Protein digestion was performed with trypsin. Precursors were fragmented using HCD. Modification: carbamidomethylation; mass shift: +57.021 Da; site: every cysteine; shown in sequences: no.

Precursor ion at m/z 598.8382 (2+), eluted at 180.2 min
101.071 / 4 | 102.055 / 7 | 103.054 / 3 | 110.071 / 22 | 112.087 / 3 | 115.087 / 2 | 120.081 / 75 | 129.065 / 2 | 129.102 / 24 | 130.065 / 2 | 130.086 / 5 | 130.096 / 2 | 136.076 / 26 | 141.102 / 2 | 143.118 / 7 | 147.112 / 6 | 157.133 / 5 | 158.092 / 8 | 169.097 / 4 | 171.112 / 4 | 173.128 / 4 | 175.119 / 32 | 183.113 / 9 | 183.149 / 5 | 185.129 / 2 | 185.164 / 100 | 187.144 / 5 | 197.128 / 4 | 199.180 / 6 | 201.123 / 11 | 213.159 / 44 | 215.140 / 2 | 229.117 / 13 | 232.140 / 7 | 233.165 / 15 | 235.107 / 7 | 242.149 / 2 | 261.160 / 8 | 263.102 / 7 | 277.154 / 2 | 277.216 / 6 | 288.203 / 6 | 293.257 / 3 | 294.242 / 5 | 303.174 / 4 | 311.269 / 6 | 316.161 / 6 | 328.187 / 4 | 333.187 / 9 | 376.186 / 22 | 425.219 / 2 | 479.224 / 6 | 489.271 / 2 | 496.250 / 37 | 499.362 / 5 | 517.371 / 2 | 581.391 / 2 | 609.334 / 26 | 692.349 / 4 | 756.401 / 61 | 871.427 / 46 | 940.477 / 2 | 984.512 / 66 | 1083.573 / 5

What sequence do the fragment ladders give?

Given a precursor m/z of 598.8382 and a charge of 2+, the neutral mass equals 1195.662 Da.

y series, read from the C-terminus, beginning at water plus a proton (19.018):
y1 175.119: +156.101 = R
y2 232.140: +57.021 = G
y3 333.187: +101.047 = T
y4 496.250: +163.063 = Y
y5 609.334: +113.084 = L/I
y6 756.401: +147.067 = F
y7 871.427: +115.026 = D
y8 984.512: +113.085 = L/I
y9 1083.573: +99.061 = V
Last y ion to MH+: 113.10 = L/I

Sequence matched: LVLDFIYTGR (theoretical mass 1195.660 Da). The ladders do not distinguish L from I.

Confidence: 99%
Ions assigned: 175.119 (y1); 232.140 (y2); 333.187 (y3); 496.250 (y4); 609.334 (y5); 756.401 (y6); 871.427 (y7); 984.512 (y8); 1083.573 (y9); 213.159 (b2); 158.092 (y1-NH3); 316.161 (y3-NH3); 479.224 (y4-NH3); 185.164 (a2); 201.123 (internal LD-CO); 229.117 (internal LD); 233.165 (internal FI-CO); 235.107 (internal DF-CO); 261.160 (internal FI); 263.102 (internal DF); 277.154 (internal IY); 328.187 (internal VLD); 376.186 (internal LDF); 489.271 (internal LDFI); 112.087 (imm. R-NH3); 120.081 (imm. F); 136.076 (imm. Y)